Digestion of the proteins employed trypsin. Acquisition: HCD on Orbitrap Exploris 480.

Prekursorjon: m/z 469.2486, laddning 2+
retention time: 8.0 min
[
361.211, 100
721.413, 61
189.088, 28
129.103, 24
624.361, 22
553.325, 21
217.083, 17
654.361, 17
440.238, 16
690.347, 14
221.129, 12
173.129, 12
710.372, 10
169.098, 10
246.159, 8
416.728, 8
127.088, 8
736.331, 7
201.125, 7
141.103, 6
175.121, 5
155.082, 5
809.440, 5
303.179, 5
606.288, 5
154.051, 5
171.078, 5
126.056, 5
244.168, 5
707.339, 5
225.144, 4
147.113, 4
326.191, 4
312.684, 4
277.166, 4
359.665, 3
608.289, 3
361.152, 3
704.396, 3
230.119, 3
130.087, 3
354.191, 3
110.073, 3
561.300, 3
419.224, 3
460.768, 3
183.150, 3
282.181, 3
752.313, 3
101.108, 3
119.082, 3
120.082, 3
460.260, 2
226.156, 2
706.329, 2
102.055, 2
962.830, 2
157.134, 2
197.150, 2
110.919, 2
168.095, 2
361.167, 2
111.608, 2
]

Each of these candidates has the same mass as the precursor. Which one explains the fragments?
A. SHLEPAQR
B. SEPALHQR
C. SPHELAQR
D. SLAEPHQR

B (SEPALHQR).

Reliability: near certain
Marked peaks:
102.06 Imm-E
110.07 Imm-H
141.10 internal-PA-CO
169.10 internal-PA
175.12 y1
189.09 a2
217.08 b2
277.17 y4^2
282.18 internal-PAL
303.18 y2
312.68 y5^2
361.21 y6^2
416.73 y7-H2O^2
440.24 y3
553.33 y4
624.36 y5
721.41 y6